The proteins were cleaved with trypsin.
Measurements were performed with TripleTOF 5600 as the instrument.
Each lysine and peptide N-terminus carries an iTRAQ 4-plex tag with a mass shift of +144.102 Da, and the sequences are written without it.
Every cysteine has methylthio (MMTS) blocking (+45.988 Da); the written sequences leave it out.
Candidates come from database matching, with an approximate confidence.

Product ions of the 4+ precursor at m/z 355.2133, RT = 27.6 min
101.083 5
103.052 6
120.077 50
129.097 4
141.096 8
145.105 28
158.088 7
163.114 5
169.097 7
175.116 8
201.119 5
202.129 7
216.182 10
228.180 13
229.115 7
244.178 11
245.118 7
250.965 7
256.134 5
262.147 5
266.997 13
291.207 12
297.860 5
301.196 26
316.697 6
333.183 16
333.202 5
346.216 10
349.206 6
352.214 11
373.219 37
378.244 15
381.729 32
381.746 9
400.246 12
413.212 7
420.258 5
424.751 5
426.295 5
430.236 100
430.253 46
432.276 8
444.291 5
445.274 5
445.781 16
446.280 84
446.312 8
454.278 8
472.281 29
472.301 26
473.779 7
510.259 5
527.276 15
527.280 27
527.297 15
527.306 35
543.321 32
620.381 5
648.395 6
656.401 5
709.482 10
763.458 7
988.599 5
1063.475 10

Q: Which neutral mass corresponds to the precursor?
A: It comes to 1416.824 Da, via (m/z − 1.00728) × 4.

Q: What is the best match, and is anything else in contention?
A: VEVFKPPASR
Match confidence: 99%

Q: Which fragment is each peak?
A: y1 175.12, y2 262.15, y3 333.18, y4 430.24, y5 527.30, y6++ 400.25, y7++ 473.78, y8+++ 349.21, b1 244.18, b2 373.22, b3 472.28, b5++ 446.28, b6 988.60, b7++ 543.32, y2-NH3 245.12, y4-NH3 413.21, y5-NH3 510.26, b3-H2O 454.28, a1 216.18, a3 444.29, imm. F 120.08

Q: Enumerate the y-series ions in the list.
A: y1, y2, y3, y4, y5, y6, y7 and y8.